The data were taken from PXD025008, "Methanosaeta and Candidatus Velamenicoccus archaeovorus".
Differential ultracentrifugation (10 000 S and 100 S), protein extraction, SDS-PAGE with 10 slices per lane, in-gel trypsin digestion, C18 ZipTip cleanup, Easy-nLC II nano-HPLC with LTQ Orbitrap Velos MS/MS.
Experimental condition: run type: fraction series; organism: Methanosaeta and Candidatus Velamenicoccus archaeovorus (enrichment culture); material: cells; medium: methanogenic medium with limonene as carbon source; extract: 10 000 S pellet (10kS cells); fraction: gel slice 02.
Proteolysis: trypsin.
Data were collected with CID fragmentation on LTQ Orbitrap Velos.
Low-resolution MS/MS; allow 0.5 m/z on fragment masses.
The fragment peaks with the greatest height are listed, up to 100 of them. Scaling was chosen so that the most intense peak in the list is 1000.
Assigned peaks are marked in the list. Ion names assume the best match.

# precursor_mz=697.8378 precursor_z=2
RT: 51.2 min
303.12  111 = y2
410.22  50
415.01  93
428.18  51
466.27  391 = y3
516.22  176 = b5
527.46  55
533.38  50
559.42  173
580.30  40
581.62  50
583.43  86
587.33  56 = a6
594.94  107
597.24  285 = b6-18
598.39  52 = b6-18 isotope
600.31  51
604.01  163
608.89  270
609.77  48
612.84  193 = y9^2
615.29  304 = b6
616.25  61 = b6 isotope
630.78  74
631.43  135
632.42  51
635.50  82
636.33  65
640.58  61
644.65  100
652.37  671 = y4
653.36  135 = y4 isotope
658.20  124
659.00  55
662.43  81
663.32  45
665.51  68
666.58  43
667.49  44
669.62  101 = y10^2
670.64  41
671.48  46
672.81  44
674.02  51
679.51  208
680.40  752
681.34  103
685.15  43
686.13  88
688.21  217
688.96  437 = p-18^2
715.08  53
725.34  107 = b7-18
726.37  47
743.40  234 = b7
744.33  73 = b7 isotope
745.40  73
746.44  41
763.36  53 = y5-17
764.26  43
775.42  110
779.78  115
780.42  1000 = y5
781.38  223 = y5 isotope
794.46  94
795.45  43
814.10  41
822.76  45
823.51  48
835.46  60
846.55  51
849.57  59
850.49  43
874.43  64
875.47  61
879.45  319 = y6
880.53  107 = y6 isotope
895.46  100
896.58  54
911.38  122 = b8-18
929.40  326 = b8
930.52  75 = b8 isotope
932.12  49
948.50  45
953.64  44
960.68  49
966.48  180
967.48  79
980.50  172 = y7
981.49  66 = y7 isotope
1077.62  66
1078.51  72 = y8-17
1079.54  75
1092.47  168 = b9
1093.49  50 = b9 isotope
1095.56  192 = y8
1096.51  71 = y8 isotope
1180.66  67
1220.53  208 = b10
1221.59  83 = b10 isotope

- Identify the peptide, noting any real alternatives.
  GLEDTVQWYQR
Probability correct: 0.99
Could also be: n/a

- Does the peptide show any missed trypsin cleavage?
  There are none.

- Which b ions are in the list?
  b5, b6, b7, b8, b9 and b10.

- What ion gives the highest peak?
  mz=780.42; ion=y5; description=the last 5 residues (QWYQR), charge 1+